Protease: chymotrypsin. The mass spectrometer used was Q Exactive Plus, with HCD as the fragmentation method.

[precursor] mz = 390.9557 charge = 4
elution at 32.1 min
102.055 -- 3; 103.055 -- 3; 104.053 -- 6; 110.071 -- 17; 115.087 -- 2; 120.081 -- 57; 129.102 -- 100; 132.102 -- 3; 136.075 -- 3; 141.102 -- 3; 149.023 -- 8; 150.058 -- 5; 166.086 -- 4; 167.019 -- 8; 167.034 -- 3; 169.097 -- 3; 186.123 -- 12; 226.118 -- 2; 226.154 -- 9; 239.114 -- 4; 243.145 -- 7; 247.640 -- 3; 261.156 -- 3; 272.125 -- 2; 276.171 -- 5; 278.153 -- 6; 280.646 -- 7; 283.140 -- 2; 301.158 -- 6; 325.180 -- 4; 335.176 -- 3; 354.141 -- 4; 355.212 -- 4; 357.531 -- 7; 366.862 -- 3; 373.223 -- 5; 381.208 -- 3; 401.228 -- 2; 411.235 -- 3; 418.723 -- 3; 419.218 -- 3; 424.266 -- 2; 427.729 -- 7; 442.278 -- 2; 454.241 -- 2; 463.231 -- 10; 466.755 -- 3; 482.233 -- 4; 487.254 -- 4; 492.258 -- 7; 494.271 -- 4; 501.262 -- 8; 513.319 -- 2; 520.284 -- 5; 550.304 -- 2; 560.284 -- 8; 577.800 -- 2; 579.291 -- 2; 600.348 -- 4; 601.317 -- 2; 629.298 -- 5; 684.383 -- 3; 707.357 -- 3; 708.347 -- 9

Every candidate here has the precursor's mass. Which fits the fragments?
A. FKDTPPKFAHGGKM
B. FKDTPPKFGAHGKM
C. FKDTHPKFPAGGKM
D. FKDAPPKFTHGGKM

Answer C: FKDTHPKFPAGGKM.

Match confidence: 0.99
Identified fragments:
ion	m/z
M immonium	104.053
H immonium	110.071
F immonium	120.081
y_1	150.058
int(PAG)	226.118
int(GGK)	243.145
b_2	276.171
y_2	278.153
y_6^2	280.646
int(PAGG)	283.140
y_3	335.176
int(DTH)	354.141
b_9^3	366.862
int(PKF)	373.223
int(PAGGK)	411.235
b_7-H2O^2	418.723
b_7-NH3^2	419.218
b_7^2	427.729
y_5	463.231
y_9^2	466.755
int(KDTH)	482.233
b_8-H2O^2	492.258
b_8^2	501.262
y_6	560.284
b_5	629.298
y_7	707.357
b_6-H2O	708.347